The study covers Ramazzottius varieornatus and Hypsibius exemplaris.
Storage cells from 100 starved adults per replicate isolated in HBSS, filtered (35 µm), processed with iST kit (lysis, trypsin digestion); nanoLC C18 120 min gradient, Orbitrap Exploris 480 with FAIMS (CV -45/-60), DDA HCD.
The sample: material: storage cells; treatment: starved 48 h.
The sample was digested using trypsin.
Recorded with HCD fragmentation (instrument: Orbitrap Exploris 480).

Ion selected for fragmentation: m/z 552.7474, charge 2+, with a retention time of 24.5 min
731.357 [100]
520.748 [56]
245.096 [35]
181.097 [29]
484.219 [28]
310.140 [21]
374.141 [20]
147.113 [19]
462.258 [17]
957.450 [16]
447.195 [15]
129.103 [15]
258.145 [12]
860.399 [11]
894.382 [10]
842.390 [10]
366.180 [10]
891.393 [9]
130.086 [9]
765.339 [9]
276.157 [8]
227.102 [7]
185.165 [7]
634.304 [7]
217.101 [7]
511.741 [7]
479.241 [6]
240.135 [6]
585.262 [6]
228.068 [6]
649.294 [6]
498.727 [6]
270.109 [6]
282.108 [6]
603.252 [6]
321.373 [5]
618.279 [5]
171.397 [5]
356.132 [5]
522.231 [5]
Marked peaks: 129.103 is y1-H2O | 130.086 is y1-NH3 | 147.113 is y1 | 181.097 is b2-CH4SO | 217.101 is a2 | 227.102 is internal PE | 245.096 is b2 | 258.145 is y2-H2O | 270.109 is internal PGD | 276.157 is y2 | 310.140 is b3-CH4SO | 356.132 is b3-H2O | 366.180 is y7(2+) | 374.141 is b3 | 462.258 is y4 | 520.748 is p-CH4SO(2+) | 634.304 is y6 | 731.357 is y7 | 765.339 is b8-CH4SO | 842.390 is y8-H2O | 860.399 is y8 | 894.382 is b9-CH4SO | 957.450 is y9
Possible sequences:
1. M[Oxidation]PEPGDSVEK | 99%
Elemental formula: C45H73N11O19S
Precursor mass error: -0.2 ppm
Explained intensity: 76%
Cleavages seen: 7 of 9
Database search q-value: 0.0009
Organism: Ramazzottius varieornatus
Order not fixed by the main ion series: G5-D6, S7-V8